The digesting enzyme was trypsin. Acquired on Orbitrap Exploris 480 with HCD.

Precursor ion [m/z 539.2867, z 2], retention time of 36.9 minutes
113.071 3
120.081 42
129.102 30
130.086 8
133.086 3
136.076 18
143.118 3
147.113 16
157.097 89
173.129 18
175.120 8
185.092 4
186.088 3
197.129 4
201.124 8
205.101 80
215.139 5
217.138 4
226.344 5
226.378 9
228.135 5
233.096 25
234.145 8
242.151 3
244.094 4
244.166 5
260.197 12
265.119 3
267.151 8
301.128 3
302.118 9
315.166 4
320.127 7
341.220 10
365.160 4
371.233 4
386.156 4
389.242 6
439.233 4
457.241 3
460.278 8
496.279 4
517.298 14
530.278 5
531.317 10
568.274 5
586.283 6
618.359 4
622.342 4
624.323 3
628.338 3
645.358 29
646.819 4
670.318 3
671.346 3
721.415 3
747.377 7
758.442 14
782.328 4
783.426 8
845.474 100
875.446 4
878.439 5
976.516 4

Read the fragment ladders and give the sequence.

The precursor has m/z 539.2867 and charge 2+, which gives a neutral mass of 1076.559 Da.

Stepping through the y ions from the C-terminus, beginning from water plus a proton (19.018):
y1 147.113: +128.095 = K
y2 260.197: +113.084 = L/I
y3 389.242: +129.045 = E
y4 460.278: +71.036 = A
y5 531.317: +71.039 = A
y6 645.358: +114.041 = N
y7 758.442: +113.084 = L/I
y8 845.474: +87.032 = S
y9 976.516: +131.042 = M
From the last y ion up to MH+: 101.05 = T

Start at 1.007 (a proton) and follow the b series from the N-terminus:
b2 233.096: +232.089 = a gap that may be M + T (this step gives no order)
b3 320.127: +87.031 = S

The peptide TMSINAAELK is the match, with a theoretical mass of 1076.554 Da. The mass differences alone cannot distinguish L from I.

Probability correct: 99%
What each peak is:
147.113 → y1+
260.197 → y2+
389.242 → y3+
460.278 → y4+
531.317 → y5+
645.358 → y6+
758.442 → y7+
845.474 → y8+
976.516 → y9+
233.096 → b2+
320.127 → b3+
129.102 → y1-H2O+
130.086 → y1-NH3+
371.233 → y3-H2O+
628.338 → y6-NH3+
302.118 → b3-H2O+
205.101 → a2+
530.278 → precursor-H2O++
173.129 → internal-SI-CO
186.088 → internal-NA
201.124 → internal-SI
228.135 → internal-IN
315.166 → internal-SIN